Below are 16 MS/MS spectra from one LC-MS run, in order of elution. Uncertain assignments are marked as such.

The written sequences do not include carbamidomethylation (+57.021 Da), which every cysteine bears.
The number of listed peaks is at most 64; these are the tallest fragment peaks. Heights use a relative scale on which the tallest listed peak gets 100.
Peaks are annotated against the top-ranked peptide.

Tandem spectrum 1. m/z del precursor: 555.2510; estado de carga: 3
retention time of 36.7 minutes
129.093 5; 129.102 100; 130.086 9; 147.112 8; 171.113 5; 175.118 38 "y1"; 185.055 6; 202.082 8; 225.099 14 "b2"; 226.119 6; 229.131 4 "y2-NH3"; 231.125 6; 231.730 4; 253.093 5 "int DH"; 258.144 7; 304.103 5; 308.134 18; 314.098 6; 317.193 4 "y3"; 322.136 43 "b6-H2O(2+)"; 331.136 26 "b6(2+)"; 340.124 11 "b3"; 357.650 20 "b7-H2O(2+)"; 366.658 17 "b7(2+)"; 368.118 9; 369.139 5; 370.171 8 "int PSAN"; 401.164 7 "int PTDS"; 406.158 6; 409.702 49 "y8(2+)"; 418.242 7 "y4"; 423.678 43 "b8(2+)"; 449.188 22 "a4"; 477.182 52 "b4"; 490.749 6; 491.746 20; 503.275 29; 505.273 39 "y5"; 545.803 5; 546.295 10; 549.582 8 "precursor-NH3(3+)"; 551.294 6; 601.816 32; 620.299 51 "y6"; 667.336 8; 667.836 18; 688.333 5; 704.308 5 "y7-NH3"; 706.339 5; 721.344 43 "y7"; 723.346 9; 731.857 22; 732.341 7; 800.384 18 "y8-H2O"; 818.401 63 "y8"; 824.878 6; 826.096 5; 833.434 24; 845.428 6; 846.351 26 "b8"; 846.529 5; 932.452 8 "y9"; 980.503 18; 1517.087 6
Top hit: HSDHPSANPTDSTAAR, probability 99%

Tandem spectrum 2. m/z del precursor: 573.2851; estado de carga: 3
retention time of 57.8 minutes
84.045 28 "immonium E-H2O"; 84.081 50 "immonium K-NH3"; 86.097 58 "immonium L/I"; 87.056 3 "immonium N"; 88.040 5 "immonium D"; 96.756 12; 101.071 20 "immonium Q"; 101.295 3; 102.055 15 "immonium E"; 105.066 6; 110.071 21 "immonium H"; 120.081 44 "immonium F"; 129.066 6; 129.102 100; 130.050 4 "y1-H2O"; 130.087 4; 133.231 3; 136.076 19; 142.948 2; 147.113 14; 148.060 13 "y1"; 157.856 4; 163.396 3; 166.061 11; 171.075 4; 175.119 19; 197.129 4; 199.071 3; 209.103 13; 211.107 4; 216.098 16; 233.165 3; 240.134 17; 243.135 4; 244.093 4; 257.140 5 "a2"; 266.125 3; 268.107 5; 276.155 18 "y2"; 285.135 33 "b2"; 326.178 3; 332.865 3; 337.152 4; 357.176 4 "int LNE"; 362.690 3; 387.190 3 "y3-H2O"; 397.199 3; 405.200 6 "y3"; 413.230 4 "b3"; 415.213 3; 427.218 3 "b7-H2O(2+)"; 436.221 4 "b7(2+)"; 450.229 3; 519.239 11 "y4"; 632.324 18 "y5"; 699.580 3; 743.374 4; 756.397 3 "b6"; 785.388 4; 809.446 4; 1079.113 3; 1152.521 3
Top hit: FHKIETDSQLNEKE, probability 99%

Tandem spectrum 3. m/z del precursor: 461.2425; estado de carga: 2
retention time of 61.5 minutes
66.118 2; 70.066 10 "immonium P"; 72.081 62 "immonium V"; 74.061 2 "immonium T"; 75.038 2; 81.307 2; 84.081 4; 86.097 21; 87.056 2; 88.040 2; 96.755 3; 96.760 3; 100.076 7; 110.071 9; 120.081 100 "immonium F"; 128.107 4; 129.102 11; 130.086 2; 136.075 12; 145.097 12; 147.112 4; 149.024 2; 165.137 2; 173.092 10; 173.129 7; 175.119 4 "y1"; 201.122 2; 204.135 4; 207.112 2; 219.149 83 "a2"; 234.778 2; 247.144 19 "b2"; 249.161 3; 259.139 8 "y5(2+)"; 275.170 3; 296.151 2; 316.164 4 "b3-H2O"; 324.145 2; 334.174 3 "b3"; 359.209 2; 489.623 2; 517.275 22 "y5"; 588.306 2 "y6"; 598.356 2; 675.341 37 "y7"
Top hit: FVSAPSTGR, probability 95%

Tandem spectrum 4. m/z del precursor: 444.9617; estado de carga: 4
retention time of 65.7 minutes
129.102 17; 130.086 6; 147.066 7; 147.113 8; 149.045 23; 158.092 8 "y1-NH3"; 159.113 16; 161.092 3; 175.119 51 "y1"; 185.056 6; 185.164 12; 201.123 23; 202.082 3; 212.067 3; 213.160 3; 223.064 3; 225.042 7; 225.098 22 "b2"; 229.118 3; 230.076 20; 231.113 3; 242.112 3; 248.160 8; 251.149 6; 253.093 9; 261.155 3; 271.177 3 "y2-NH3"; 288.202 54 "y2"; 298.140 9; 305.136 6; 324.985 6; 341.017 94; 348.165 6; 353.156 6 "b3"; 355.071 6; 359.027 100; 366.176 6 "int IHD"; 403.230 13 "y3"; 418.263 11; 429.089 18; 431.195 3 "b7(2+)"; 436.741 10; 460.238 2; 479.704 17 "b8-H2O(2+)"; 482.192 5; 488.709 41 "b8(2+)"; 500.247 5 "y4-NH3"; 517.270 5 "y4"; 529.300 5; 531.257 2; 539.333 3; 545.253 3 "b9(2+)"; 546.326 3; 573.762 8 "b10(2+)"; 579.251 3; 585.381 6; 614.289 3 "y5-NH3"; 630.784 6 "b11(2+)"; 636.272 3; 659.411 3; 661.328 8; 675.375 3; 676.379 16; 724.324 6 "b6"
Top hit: HSQEEIHDIGNNDLR, probability 99%

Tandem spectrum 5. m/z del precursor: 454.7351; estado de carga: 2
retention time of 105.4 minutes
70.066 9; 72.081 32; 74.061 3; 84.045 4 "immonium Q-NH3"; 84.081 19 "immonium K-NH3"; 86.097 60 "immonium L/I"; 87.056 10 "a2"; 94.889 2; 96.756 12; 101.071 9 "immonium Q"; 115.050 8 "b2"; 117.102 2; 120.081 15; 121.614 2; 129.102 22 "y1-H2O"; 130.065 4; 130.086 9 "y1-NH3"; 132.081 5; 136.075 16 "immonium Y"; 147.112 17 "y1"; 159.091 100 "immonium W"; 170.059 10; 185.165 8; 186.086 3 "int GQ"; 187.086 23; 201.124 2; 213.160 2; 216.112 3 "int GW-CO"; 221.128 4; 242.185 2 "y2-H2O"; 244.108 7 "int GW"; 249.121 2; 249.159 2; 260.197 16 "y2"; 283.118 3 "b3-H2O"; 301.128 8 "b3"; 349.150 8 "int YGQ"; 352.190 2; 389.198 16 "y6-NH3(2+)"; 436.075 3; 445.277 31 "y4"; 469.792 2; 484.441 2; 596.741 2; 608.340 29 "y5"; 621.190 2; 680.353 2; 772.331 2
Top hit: GGWYGQLK, probability 99%

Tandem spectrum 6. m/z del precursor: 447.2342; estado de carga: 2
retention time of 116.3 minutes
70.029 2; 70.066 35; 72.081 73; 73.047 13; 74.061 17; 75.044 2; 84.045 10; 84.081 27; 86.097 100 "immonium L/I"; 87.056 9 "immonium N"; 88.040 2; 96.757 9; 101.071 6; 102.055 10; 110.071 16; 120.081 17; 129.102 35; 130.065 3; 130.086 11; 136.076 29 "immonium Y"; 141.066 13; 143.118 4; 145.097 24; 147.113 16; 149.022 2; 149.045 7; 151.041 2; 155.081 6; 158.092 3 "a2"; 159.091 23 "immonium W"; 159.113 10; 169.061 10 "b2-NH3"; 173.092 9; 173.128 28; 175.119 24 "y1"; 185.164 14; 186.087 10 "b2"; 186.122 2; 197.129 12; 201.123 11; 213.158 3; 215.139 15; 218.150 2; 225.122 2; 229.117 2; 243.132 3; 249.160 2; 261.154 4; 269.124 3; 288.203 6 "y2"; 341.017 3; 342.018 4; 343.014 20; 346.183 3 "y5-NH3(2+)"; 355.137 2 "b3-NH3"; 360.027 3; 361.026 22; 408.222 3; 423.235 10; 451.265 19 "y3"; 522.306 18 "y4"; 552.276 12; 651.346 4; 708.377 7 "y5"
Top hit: ANWAYIR, probability 99%

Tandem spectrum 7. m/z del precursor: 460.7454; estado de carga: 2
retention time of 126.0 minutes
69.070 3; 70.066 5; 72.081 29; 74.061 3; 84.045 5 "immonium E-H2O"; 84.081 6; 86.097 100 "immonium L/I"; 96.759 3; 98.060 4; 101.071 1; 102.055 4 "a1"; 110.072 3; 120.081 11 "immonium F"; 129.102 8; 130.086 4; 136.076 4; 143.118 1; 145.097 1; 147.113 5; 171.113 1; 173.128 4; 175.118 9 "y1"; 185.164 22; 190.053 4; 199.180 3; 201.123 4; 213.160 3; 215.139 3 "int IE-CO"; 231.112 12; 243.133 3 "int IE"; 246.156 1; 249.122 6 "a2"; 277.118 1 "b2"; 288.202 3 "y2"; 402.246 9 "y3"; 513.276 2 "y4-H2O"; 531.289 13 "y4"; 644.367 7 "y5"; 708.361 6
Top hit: EFIENIR, probability 99%

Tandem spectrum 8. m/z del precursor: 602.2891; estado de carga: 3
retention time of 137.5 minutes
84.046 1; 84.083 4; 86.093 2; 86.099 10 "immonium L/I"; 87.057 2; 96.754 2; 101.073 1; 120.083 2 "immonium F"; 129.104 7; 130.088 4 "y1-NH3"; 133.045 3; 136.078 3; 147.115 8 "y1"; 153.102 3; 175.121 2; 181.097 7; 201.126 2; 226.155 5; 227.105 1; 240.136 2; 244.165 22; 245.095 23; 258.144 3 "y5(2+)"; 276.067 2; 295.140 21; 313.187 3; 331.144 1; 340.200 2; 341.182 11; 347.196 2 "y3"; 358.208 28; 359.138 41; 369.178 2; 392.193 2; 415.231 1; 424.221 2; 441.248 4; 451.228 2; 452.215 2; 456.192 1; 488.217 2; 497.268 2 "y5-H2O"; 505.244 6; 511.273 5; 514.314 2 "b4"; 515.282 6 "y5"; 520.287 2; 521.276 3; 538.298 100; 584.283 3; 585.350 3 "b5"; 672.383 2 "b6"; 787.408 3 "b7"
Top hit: RPFLASDCDDLPAAEK, probability 90%

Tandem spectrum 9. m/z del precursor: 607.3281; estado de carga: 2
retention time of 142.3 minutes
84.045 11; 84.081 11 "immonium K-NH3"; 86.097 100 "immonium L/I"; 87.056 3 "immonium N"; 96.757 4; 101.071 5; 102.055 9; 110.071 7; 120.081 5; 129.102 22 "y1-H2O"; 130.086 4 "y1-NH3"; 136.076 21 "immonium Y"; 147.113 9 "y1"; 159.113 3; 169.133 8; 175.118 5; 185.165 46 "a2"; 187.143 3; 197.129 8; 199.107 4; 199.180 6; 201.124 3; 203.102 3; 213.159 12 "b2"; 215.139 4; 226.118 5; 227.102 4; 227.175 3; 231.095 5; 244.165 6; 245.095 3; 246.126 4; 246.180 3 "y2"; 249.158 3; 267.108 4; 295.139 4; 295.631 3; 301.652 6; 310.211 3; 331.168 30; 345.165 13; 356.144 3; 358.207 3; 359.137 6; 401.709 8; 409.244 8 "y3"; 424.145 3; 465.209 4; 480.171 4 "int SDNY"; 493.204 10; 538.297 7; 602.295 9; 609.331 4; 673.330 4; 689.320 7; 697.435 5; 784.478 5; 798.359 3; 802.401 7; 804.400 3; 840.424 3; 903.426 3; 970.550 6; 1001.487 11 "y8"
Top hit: IVSDNYIYVK, probability 90%

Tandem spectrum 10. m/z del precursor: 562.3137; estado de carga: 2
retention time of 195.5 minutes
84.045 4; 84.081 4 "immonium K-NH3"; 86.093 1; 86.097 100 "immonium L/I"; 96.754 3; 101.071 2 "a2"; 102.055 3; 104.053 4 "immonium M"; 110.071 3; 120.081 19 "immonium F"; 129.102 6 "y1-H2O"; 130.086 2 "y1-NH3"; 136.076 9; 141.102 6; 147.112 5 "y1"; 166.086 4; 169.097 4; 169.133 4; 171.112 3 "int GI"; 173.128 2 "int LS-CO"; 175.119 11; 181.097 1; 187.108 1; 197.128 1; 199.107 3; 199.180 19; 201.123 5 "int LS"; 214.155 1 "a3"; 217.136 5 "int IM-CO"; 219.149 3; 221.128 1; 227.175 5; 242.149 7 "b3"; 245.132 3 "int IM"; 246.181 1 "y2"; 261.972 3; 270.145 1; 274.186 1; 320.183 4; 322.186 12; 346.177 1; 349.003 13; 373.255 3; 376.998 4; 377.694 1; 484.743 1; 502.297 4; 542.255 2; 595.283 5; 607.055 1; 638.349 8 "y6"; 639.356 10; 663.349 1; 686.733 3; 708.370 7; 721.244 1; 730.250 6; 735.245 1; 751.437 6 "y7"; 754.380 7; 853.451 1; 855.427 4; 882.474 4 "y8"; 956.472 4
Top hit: AGIMLSGTFVK, probability 99%

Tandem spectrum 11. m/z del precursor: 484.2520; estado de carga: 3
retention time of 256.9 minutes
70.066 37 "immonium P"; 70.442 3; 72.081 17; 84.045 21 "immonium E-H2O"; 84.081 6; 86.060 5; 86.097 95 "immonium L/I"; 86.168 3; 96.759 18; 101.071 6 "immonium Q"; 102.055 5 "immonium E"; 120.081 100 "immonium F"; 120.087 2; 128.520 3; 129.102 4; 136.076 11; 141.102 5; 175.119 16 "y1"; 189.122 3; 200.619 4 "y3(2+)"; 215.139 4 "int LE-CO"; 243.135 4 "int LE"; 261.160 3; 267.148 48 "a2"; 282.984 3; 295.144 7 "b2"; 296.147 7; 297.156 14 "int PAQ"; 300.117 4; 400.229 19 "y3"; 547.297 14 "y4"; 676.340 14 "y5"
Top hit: FFPAQALEFPQR, probability 90%

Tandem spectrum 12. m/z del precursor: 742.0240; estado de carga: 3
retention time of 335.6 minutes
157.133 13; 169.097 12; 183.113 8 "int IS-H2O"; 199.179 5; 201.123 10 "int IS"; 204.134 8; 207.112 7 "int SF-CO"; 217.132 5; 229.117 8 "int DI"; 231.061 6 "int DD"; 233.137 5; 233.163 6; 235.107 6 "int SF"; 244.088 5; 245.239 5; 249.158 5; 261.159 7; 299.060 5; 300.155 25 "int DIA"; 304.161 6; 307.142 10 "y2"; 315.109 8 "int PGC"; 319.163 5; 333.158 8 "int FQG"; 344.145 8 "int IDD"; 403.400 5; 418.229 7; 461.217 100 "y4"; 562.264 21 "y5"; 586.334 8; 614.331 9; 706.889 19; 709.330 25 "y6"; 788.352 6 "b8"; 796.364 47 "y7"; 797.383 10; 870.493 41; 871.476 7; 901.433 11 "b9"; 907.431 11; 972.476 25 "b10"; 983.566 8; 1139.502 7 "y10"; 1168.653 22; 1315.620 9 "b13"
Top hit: VGPSFQGDIAIDDISFTPGCK, probability 99%
Another precursor seems to contribute: APFGQLPILEVDGK (2+, m/z 742.41): b2 (169.097), y2 (204.134), y3 (319.163), y4 (418.229), b6 (614.331), y8 (870.493), y11 (1168.653)

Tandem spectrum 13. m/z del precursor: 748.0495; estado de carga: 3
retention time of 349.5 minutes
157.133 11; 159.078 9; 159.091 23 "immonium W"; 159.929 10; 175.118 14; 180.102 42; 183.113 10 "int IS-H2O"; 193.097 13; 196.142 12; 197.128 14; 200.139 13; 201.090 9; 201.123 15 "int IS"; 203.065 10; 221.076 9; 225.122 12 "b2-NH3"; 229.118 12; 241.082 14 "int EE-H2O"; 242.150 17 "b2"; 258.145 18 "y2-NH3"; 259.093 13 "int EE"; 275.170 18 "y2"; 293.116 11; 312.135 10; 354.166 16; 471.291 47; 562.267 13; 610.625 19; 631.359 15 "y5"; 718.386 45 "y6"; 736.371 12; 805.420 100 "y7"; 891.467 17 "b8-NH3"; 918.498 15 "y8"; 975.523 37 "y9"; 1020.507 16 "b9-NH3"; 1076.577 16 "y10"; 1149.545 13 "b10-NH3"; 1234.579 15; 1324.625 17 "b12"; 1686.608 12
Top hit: QLVSHTLEEETGISSGWIQK, probability 90%

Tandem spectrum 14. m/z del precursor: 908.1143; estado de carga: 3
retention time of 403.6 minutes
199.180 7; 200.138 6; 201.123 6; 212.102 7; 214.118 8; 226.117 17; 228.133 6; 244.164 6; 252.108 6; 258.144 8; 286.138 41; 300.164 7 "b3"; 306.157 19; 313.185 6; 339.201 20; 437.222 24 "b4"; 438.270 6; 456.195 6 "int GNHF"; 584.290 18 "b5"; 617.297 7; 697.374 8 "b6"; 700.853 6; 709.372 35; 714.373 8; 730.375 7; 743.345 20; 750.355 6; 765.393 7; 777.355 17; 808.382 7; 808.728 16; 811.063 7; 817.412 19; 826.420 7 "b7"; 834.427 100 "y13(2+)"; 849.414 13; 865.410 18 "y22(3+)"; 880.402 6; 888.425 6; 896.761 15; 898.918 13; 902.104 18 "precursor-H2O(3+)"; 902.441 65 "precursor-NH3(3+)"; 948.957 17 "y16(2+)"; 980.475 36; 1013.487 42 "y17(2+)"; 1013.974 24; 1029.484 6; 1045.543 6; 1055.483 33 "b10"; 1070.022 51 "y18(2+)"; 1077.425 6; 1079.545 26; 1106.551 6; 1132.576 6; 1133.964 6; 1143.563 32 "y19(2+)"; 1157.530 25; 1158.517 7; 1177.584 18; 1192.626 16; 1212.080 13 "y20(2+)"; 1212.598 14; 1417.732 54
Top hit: KGNHFIEGGDYGNREEYINQLIR, probability 90%

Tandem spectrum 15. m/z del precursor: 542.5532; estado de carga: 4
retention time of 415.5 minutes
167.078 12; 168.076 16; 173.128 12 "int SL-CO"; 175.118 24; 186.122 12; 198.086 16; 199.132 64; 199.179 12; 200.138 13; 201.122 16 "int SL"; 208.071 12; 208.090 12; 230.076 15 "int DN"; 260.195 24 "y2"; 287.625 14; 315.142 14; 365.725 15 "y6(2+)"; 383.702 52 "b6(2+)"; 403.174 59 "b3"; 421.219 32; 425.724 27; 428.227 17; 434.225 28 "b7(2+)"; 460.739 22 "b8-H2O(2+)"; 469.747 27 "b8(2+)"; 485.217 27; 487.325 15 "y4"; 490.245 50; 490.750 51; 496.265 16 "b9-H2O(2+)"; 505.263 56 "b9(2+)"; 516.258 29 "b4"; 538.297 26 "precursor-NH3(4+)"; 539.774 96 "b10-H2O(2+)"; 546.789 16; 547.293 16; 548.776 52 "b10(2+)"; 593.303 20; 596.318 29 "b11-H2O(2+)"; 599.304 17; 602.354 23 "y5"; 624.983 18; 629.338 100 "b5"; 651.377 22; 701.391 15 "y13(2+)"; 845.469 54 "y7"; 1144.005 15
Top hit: RMDLIHTAASLLDKDNLIK, probability 99%

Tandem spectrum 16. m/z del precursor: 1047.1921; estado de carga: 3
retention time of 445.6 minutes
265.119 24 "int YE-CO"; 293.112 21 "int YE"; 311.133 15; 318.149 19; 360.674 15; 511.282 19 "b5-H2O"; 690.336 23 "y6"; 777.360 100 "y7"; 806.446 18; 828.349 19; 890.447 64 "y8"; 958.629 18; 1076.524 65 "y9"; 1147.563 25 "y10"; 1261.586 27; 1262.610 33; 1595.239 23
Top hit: SLNTLDIFLIVYEEDLNAWLSEEDGLK, probability 60% / another sequence or form, probability 40%

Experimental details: Sample source (organism): Trichoplax sp. H2. Recorded for this sample: material: whole animals. The protease here was trypsin. Mass spectrometer: Q Exactive. Fragmentation method: HCD.